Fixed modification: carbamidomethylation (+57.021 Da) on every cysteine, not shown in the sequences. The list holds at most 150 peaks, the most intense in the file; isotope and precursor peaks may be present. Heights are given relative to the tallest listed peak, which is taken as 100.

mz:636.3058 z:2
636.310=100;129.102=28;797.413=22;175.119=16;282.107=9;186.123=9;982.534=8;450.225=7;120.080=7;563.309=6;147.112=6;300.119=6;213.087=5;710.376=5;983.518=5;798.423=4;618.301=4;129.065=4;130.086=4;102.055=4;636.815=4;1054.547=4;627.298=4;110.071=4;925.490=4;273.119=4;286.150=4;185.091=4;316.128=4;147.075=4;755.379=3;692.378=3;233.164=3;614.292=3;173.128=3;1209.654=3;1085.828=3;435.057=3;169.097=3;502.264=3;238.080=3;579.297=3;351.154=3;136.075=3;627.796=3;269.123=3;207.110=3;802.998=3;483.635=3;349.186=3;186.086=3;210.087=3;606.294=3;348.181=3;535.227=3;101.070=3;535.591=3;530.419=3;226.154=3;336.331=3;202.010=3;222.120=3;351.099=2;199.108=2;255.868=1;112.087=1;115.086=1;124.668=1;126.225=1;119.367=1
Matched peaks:
  175.12 y1 +R
  349.19 y3 +SS
  450.23 y4 +T
  563.31 y5 +L
  710.38 y6 +F
  797.41 y7 +S
  925.49 y8 +K
  982.53 y9 +G
  692.38 y6-H2O
  102.06 a1
  627.30 precursor-H2O^2
  112.09 imm R-NH3
  120.08 imm F
  627.80 precursor-H2O^2 13C
  798.42 y7 13C
Match: ECGKSFLTSSR, probability 99%
Molecular formula: C52H86N16O19S
Intensity explained: 24%

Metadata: Sample details: run type: standard. Frag. method: HCD. Source: synthetic peptides.